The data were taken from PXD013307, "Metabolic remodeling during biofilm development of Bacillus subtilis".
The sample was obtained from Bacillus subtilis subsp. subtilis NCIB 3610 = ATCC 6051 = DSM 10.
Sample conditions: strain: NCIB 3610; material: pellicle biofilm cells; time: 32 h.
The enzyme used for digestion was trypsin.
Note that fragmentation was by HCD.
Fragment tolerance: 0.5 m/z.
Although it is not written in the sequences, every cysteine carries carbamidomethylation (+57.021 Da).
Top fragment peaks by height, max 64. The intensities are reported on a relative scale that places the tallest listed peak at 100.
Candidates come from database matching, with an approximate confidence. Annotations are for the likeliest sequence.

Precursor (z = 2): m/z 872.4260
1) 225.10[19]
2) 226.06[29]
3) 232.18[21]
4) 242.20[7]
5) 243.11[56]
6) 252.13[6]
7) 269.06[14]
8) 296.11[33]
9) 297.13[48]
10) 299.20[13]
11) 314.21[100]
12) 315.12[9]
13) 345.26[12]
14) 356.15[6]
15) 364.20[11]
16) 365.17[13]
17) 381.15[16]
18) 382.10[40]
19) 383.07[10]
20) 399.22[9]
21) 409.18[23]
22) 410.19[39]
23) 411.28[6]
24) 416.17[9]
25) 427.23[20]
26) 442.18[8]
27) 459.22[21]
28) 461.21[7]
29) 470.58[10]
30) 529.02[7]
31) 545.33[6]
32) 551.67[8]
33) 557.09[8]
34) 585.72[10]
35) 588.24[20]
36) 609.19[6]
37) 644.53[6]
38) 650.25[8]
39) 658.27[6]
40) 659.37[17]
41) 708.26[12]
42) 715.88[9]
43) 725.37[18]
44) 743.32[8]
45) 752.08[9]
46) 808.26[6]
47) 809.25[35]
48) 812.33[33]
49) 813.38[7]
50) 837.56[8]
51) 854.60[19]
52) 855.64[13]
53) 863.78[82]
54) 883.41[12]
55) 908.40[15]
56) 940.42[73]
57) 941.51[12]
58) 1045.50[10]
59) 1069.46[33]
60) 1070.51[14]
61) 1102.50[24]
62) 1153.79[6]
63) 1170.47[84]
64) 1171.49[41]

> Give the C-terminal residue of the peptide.
Arginine [R].

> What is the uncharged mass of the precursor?
In daltons, 1742.837, from (m/z − 1.00728) × 2.

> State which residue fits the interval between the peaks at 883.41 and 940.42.
Subtraction gives 57.01, which matches the residue mass of glycine (G) (57.02).

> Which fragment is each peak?
232.18: y2
345.26: y3
459.22: y4
588.24: y5
725.37: y6
812.33: y7
883.41: y8
940.42: y9
1069.46: y10
1170.47: y11
585.72: y11²⁺
659.37: y12²⁺
715.88: y13²⁺
808.26: y15²⁺
243.11: b2
314.21: b3
427.23: b4
708.26: y6-NH3
225.10: b2-H2O
226.06: b2-NH3
296.11: b3-H2O
297.13: b3-NH3
409.18: b4-H2O
410.19: b4-NH3
658.27: b6-NH3
399.22: a4
863.78: parent-H2O²⁺
411.28: b4-NH3 iso1
813.38: y7 iso1
941.51: y9 iso1
1070.51: y10 iso1
1171.49: y11 iso1

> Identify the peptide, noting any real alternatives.
QNAIFTEGASHENIGR - high, 99%

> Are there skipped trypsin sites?
No site was missed.

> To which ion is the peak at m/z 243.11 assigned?
m/z 243.11 = b2; the first 2 residues (QN), charge 1+.

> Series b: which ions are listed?
b2, b3 and b4.